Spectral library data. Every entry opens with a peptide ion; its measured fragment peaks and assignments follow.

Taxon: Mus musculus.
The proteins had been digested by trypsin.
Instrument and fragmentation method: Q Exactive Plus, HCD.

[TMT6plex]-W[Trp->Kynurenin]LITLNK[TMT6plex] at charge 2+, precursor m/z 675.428
109.076 2
110.071 9
120.081 7
123.041 3
136.075 6
137.057 2
146.059 4
158.963 2
164.920 2
173.149 6
174.054 7
175.156 3
176.159 7
186.152 4
188.159 11
195.098 2
201.122 2
229.167 2
230.169 100 whole tag
237.108 2
247.195 57
248.180 15
262.117 3
277.016 4
278.016 2
313.242 2
343.253 2
348.012 2
358.219 2
365.039 7
366.022 3
376.274 22 y1
383.049 7
420.242 81 b1
433.295 4
473.288 4 y2-NH3
490.316 27 y2
502.316 6
505.330 12 a2
522.993 7
533.326 47 b2
578.697 8
602.350 5
603.399 19 y3
646.409 27 b3
666.423 5 p-H2O^2
703.427 2
704.445 38 y4
715.430 2
729.447 4 b4-H2O
747.455 13 b4
773.497 2
817.528 20 y5
842.522 2 b5-H2O
860.541 5 b5
930.615 12 y6
974.581 2 b6
975.576 2 b6 M+1
1103.660 2
1120.683 5
1175.698 2
1191.717 6
1192.724 15
1195.734 12
Chance of being right: 0.90

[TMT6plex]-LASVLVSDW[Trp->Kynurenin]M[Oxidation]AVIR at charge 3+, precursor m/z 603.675
110.071 7
120.044 3
120.081 7
136.075 6
146.059 8
157.060 5
158.092 4 y1-NH3
163.086 5
174.054 13
175.071 4 internal SD-CO
175.118 33 y1
185.164 9 internal VL-CO
187.107 5 internal SV
188.159 3
191.081 4
203.065 7 internal SD
213.159 4 internal VL
230.169 26 whole tag
239.081 4
248.180 16
271.175 8 y2-NH3
280.164 3
288.202 12 y2
315.258 8 a1
328.172 3
343.253 19 b1
353.718 4
357.237 23
359.211 12
362.724 10
376.274 7
387.270 9 y3
393.139 3 internal SDW[Trp->Kynurenin]
414.290 18 b2
458.307 19 y4
472.294 4
473.327 6 a3
483.311 16 b3-H2O
491.247 15
501.322 72 b3
514.321 4
519.242 17
541.343 15 y5-CH4SO
554.385 5
572.395 23 a4
582.379 25 b4-H2O
585.378 6
599.402 3
600.389 100 b4
605.342 8 y5
685.477 3 a5
713.473 63 b5
714.389 6
731.417 21 y6-CH4SO
795.415 6 y6
812.542 8 b6
846.445 11 y7-CH4SO
910.438 4 y7
915.462 3
916.461 4
933.475 30 y8-CH4SO
997.473 11 y8
999.466 3
1032.541 8 y9-CH4SO
Chance of being right: 0.90